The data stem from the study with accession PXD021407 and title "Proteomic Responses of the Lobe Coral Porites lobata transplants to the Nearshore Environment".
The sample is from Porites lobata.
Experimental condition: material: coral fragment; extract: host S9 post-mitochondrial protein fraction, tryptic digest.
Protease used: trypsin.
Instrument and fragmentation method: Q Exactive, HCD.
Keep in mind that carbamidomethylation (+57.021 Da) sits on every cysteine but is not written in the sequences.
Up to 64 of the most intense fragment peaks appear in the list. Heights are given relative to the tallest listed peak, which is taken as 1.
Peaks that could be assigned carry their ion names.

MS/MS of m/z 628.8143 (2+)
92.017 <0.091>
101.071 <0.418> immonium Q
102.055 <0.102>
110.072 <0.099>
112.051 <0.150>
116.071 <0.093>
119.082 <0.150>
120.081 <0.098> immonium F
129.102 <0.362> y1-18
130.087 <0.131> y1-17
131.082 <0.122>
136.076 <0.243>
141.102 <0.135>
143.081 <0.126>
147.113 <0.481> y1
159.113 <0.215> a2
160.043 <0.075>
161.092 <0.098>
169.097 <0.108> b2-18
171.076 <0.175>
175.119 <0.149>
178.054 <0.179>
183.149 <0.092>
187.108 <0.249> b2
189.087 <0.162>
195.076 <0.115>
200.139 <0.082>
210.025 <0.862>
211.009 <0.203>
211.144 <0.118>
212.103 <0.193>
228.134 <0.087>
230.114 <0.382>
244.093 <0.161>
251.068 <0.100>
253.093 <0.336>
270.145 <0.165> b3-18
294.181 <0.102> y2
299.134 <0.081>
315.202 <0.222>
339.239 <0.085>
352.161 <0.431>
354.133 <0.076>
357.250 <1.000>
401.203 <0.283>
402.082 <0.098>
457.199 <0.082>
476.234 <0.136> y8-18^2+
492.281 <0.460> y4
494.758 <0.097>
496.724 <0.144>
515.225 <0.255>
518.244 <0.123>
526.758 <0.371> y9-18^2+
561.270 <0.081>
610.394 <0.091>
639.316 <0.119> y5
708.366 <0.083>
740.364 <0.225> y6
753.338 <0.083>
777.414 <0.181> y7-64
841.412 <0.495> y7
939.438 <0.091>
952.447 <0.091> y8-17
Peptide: VSTQTTM[Oxidation]PTFK
Assignment confidence: almost certain
Modified residues: oxidation on M7
Formula: C54H89N13O19S
Monoisotopic mass: 1255.6118 Da
Mass error: +1.8 ppm
Share of listed intensity explained: 35%
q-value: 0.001
Taxon: Porites lobata
Neutral mass: 1255.614 Da
Order not shown by the fragments: V1-S2, T3-Q4, P8-T9